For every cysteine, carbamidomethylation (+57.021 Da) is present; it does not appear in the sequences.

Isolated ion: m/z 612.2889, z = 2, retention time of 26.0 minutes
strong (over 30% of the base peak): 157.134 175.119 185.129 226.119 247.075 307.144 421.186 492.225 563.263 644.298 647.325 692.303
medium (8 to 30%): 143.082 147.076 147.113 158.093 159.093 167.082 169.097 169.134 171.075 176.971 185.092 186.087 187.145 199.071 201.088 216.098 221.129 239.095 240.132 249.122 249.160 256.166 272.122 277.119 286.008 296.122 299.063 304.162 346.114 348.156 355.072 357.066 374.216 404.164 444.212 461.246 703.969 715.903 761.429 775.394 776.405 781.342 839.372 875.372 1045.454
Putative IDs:
* LAAEFEAANCK (99%)
Mass error: -1.6 ppm
Intensity explained: 36%
Protein match: Replication protein A subunit (MMYC01_202965, A0A175WDP8)
Position in protein: 548-558
Residues the ladder does not order: L1-A2
Annotated peaks: 147.113 [y1 +K]; 307.144 [y2 +C]; 421.186 [y3 +N]; 492.225 [y4 +A]; 563.263 [y5 +A]; 692.303 [y6 +E]; 839.372 [y7 +F]; 185.129 [b2 +LA]; 256.166 [b3 +A]; 404.164 [y3-17]; 157.134 [a2]; 272.122 [int AAE]; 348.156 [int AEF]

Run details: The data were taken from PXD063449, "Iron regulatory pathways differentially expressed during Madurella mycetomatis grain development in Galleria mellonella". The material is from Madurella mycetomatis. Mycelia grown 7 days in iron-deplete medium, ground in liquid nitrogen, SDS lysis, FASP tryptic digest; 250 ng peptides on Dionex RSLCnano with Q Exactive, 2 h 13 min gradient, Top15 DDA; Proteome Discoverer search. Conditions of this sample: strain: MM55; material: mycelia; treatment: iron limitation; time: 7 days; medium: iron-deplete yeast nitrogen base with glucose and glutamine, pH 6.5; extract: SDS lysate, FASP tryptic digest. Digest: trypsin. The measurements used Q Exactive as the mass spectrometer and HCD for fragmentation.